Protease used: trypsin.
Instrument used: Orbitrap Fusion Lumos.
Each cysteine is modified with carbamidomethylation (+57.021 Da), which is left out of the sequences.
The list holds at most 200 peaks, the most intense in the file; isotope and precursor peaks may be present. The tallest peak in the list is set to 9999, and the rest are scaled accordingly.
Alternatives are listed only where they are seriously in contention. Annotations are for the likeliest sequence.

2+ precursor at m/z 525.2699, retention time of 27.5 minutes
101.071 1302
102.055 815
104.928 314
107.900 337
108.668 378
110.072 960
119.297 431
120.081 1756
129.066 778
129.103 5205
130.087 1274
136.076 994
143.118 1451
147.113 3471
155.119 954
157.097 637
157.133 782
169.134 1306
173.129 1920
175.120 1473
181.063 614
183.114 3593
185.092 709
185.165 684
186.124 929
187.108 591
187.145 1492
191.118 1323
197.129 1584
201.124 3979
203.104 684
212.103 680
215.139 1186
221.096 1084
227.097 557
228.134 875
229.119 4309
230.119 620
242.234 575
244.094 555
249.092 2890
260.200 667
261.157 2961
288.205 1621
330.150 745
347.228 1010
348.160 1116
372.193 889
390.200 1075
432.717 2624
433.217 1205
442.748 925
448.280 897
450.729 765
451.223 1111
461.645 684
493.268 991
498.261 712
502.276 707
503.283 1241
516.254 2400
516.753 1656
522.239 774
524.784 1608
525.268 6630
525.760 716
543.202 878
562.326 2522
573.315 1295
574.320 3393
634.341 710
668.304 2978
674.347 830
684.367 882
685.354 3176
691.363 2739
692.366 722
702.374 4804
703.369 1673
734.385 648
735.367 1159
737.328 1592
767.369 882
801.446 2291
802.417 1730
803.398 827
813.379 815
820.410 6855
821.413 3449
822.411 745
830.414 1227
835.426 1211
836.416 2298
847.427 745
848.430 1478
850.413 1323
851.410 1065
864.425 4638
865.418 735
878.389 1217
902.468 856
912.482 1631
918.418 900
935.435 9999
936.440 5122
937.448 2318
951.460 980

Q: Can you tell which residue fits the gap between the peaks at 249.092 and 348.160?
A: It works out to 99.068, which fits valine (V) (residue mass 99.068).

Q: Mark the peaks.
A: 147.11 [y1] | 261.16 [y2] | 390.20 [y3] | 503.28 [y4] | 574.32 [y5] | 702.37 [y6] | 801.45 [y7] | 249.09 [b2] | 348.16 [b3] | 129.10 [y1-H2O] | 130.09 [y1-NH3] | 372.19 [y3-H2O] | 684.37 [y6-H2O] | 685.35 [y6-NH3] | 442.75 [y8-H2O^2] | 185.09 [b2-CH4SO] | 330.15 [b3-H2O] | 221.10 [a2] | 493.27 [parent-CH4SO^2] | 525.27 [parent^2] | 101.07 [Imm-Q] | 102.06 [Imm-E]

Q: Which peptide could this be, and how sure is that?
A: M[Oxidation]TVQALENK - 0.99